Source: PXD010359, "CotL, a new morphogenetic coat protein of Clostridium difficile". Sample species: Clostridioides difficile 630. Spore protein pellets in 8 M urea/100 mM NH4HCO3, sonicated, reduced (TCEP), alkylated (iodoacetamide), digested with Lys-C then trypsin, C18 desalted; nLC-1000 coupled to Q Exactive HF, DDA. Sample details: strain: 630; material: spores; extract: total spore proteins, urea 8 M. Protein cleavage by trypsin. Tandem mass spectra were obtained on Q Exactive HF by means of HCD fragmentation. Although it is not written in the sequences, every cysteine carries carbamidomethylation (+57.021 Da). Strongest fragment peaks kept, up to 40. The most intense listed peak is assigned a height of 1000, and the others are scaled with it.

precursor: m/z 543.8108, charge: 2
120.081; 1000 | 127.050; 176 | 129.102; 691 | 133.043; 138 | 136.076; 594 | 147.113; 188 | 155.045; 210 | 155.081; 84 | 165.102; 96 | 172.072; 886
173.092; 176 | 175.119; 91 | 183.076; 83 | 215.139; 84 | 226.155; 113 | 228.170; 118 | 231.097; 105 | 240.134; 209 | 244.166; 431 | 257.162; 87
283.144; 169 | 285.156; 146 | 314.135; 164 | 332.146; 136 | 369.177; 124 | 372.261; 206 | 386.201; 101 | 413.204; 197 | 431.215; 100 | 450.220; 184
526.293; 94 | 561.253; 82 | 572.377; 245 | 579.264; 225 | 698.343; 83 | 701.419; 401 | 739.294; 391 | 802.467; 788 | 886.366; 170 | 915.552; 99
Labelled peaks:
ion	m/z
y1	147.113
y2	244.166
y3	372.261
y5	572.377
y6	701.419
y7	802.467
y8	915.552
b2	172.072
b3	285.156
b4	386.201
y1-H2O	129.102
y2-H2O	226.155
b2-NH3	155.045
b4-NH3	369.177
a3	257.162
int. IT	215.139
int. VK	228.170
int. TE	231.097
int. TET-H2O	314.135
int. TET	332.146
int. TETV	431.215
Ranking:
* GNITETVKPK (confidence 0.99)
PTMs: none
Molecular formula: C47H83N13O16
Precursor mass error: -0.9 ppm
Bonds covered: 7 of 9
Taxon: Clostridioides difficile
Order taken from the database: G1-N2, T6-V7
Probably mixed in: EAFCESSEK, charge 2, m/z 543.72; its peaks: y4 450.220, y5 579.264, y6 739.294, y7 886.366